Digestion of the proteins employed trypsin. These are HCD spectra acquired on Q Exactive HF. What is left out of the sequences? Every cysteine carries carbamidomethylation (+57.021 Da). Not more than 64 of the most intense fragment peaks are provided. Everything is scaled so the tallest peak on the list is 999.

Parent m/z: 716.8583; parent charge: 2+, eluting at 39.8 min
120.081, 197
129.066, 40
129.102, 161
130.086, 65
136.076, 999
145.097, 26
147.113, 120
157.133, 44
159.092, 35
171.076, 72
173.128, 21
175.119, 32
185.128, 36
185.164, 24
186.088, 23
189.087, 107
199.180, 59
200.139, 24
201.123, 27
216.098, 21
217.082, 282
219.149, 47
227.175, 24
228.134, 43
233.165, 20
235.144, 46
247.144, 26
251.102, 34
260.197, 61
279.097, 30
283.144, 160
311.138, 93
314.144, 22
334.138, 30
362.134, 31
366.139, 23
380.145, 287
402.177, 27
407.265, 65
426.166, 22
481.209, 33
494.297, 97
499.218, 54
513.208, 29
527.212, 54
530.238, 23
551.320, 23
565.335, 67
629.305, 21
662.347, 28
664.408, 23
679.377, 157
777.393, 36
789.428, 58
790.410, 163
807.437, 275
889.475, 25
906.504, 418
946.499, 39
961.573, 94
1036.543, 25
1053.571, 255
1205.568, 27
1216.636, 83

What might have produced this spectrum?
TDYFVQNASFLK
Assignment confidence: 0.99
Runners-up: none

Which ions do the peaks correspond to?
120.081 = imm. F, 129.102 = y1-H2O, 130.086 = y1-NH3, 136.076 = imm. Y, 147.113 = y1, 186.088 = internal NA, 189.087 = a2, 200.139 = internal VQ-CO, 217.082 = b2, 219.149 = internal FV-CO, 228.134 = internal VQ, 247.144 = internal FV, 251.102 = internal DY-CO, 260.197 = y2, 279.097 = internal DY, 283.144 = internal YF-CO, 311.138 = internal YF, 314.144 = internal QNA, 362.134 = b3-H2O, 380.145 = b3, 407.265 = y3, 426.166 = internal DYF, 494.297 = y4, 499.218 = a4, 527.212 = b4, 565.335 = y5, 662.347 = y6-NH3, 679.377 = y6, 789.428 = y7-H2O, 790.410 = y7-NH3, 807.437 = y7, 889.475 = y8-NH3, 906.504 = y8, 1036.543 = y9-NH3, 1053.571 = y9, 1216.636 = y10

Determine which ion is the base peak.
For m/z 136.076, the assignment is imm. Y: the immonium ion of tyrosine.

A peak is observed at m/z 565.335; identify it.
You are looking at y5 at m/z 565.335, which corresponds to the last 5 residues (ASFLK), charge 1+.

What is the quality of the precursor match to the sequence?
That is an error of -1.0 ppm, since the calculated m/z is 716.8590.